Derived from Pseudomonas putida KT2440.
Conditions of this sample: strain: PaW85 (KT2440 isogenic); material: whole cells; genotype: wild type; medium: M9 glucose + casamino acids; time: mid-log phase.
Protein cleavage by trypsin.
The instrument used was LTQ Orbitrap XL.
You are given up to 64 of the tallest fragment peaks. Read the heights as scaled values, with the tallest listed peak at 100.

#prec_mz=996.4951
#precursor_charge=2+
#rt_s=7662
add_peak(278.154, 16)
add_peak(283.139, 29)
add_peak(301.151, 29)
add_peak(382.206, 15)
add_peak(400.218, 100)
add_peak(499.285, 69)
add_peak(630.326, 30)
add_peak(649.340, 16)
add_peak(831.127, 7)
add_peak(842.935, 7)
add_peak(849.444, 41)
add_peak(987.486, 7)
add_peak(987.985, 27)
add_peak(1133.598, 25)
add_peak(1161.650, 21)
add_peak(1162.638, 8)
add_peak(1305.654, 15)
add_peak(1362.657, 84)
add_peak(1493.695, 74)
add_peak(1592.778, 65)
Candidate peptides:
#1 N(+0.98)GKVVMGGDGQVSLGNTVMK - strong
Modifications: deamidation on N1
Molecular formula: C82H142N24O29S2
Intensity explained: 94%
Bond coverage: 9 of 19
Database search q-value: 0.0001
Protein: ATP-dependent protease subunit HslV (hslV, Q88D28)
Position in protein: 10-29
Species: Pseudomonas putida
Observed mass: 1990.976 Da
Explained peaks: y2 = 278.154; b3-H2O = 283.139; b3 = 301.151; b4-H2O = 382.206; b4 = 400.218; b5 = 499.285; b6 = 630.326; y6 = 649.340; y8 = 849.444; p-H2O++ = 987.486; p-NH3++ = 987.985; y11 = 1133.598; y13 = 1305.654; y14 = 1362.657; y15 = 1493.695; y16 = 1592.778